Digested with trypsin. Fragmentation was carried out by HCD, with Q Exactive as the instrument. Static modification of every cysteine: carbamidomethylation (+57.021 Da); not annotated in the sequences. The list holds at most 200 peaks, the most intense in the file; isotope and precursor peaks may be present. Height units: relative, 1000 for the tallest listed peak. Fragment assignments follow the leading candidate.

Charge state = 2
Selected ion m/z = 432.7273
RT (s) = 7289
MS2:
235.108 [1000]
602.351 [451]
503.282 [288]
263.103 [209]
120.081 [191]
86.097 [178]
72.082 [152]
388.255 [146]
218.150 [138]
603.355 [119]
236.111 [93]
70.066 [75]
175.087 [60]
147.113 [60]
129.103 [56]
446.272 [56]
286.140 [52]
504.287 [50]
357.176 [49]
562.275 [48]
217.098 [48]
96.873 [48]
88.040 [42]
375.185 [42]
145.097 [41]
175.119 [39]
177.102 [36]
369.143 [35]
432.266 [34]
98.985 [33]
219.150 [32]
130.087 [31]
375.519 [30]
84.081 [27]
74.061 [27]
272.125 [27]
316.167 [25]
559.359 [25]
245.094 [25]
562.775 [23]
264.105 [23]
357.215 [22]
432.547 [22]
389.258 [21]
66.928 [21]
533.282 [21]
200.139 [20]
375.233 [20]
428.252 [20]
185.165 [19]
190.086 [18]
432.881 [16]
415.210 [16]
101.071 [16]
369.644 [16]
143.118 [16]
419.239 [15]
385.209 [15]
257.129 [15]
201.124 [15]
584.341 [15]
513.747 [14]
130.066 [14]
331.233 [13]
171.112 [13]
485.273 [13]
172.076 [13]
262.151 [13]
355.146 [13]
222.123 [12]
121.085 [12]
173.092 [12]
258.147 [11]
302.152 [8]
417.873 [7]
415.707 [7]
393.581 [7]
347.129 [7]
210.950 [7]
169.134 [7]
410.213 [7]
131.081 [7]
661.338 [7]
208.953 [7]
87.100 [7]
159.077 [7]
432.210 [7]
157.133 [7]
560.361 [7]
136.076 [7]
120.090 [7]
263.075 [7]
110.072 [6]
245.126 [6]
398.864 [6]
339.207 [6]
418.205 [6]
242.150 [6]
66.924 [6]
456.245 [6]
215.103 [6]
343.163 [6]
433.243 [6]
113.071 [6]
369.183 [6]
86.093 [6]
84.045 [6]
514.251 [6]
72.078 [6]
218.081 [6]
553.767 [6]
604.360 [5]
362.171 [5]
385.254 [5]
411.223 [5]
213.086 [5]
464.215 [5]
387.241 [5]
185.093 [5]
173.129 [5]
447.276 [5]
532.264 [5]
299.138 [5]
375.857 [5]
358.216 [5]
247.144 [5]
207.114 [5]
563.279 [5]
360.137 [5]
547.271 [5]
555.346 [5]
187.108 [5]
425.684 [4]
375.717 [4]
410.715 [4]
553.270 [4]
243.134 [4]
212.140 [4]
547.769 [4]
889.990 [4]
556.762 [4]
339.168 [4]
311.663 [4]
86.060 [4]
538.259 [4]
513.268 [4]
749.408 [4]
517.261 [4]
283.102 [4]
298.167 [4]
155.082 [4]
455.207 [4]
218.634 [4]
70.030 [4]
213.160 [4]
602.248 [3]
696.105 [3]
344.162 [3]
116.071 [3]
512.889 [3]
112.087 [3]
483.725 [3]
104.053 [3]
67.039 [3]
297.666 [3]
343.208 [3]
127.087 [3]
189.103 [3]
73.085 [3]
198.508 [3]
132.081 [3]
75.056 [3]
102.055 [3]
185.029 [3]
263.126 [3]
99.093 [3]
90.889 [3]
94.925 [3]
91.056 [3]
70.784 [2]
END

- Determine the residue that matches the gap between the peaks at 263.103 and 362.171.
  Observed difference: 99.068. Matching residue: valine (V). Residue mass: 99.068.

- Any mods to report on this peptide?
  Affirmative: deamidation on N4.

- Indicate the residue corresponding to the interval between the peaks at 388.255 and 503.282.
  The gap amounts to 115.027; the matching residue is asparagine (N) with deamidation at residue mass 115.027.

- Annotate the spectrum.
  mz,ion
147.113,y1 +K
218.150,y2 +A
331.233,y3 +L
388.255,y4 +G
503.282,y5 +N[+0.9840]
602.351,y6 +V
263.103,b2 +DF
362.171,b3 +V
129.103,y1-H2O
130.087,y1-NH3
200.139,y2-H2O
201.124,y2-NH3
245.094,b2-H2O
344.162,b3-H2O
88.040,a1
235.108,a2
143.118,internal GL-CO
171.112,internal GL
187.108,internal VN[+0.9840]-CO
215.103,internal VN[+0.9840]
219.150,internal FV-CO
242.150,internal GLA
247.144,internal FV
272.125,internal VN[+0.9840]G
286.140,internal N[+0.9840]GL
357.176,internal N[+0.9840]GLA
385.209,internal VN[+0.9840]GL
72.082,Imm-V
84.081,Imm-K-NH3
86.097,Imm-L/I
120.081,Imm-F
73.085,Imm-V isotope
87.100,Imm-L/I isotope
121.085,Imm-F isotope
236.111,a2 isotope
264.105,b2 isotope
389.258,y4 isotope
504.287,y5 isotope
603.355,y6 isotope
604.360,y6 2nd isotope

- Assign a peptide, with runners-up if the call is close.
  #1 DFVN[+0.9840]GLAK (confident)